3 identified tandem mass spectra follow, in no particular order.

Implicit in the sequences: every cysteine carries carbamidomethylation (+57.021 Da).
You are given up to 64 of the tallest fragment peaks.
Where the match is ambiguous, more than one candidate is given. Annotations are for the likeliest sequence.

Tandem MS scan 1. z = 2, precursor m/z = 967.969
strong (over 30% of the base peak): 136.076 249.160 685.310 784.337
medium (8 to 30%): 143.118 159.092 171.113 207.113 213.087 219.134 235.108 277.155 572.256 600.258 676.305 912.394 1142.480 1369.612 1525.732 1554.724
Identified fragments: 219.134 y2 | 572.256 b4 | 784.337 b6 | 912.394 b7 | 1142.480 b9 | 600.258 b10 2+ | 1369.612 b12 | 685.310 b12 2+ | 676.305 b12-H2O 2+ | 143.118 internal GL-CO | 171.113 internal GL | 207.113 internal AY-CO | 213.087 internal DP | 235.108 internal AY | 249.160 internal YL-CO | 277.155 internal YL | 136.076 Imm-Y | 159.092 Imm-W
Top hit: NWRDPDQTEGLGLAYLS (fairly high)
Protein: Gelsolin (GSN, Q28372)
Location: 344-360
Neutral mass: 1933.923 Da
Residues the ladder does not order: N1-D4, P5-D6, T8-E9, L11-G12, L13-Y15, L16-S17

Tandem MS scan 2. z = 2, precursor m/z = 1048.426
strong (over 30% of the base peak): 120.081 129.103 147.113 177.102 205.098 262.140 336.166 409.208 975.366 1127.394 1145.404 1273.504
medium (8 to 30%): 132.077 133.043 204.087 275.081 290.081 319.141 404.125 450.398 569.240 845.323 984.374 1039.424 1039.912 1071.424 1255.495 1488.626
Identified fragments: 147.113 y1 | 262.140 y2 | 409.208 y3 | 569.240 y4 | 1273.504 y10 | 1488.626 y12 | 205.098 b2 | 319.141 b3 | 1071.424 b9 | 975.366 b16 2+ | 129.103 y1-H2O | 1255.495 y10-H2O | 177.102 a2 | 1039.424 precursor-H2O 2+ | 1039.912 precursor-NH3 2+ | 275.081 internal NC | 290.081 internal CE | 404.125 internal NCE | 120.081 Imm-F | 133.043 Imm-C(cam)
Top hit: GFNCESKPEPEETCFDK and a sodium ion in place of a proton (+21.982 Da), position not fixed by the fragments (fairly high)
Protein: Fibronectin (FN1, Q28377)
Location: 84-100
Neutral mass: 2094.837 Da

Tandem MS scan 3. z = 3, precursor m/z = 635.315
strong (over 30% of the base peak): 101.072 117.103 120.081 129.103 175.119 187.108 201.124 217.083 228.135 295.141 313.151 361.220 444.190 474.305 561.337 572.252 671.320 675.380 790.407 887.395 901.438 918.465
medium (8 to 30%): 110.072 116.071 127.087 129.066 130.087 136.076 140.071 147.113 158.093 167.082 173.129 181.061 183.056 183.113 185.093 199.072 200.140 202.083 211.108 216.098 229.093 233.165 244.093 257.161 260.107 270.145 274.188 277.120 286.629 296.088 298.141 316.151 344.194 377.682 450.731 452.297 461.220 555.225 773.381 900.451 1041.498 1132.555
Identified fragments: 175.119 y1 | 274.188 y2 | 361.220 y3 | 474.305 y4 | 561.337 y5 | 675.380 y6 | 790.407 y7 | 918.465 y8 | 1132.555 y10 | 185.093 b2 | 313.151 b3 | 444.190 b4 | 572.252 b5 | 671.320 b6 | 887.395 b8 | 158.093 y1-NH3 | 257.161 y2-NH3 | 344.194 y3-NH3 | 773.381 y7-NH3 | 900.451 y8-H2O | 901.438 y8-NH3 | 450.731 y8-H2O 2+ | 167.082 b2-H2O | 295.141 b3-H2O | 555.225 b5-NH3 | 173.129 internal VT-CO | 183.113 internal VT-H2O | 187.108 internal SV | 199.072 internal TD-H2O | 200.140 internal QV-CO | 201.124 internal VT | 202.083 internal NS | 216.098 internal SQ | 217.083 internal TD | 228.135 internal QV | 244.093 internal QD | 260.107 internal QM | 298.141 internal VTD-H2O | 316.151 internal VTD | 101.072 Imm-Q
Top hit: PSQMQVTDVQDNSISVR (high)
Protein: Fibronectin (FN1, Q28377)
Location: 1636-1652
Neutral mass: 1902.923 Da
Residues the ladder does not order: P1-S2

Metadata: This one is from Equus caballus. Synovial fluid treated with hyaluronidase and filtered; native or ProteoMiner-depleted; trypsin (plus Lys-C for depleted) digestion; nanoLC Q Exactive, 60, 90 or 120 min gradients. The peptides result from digestion with trypsin. The peptides were measured on Q Exactive.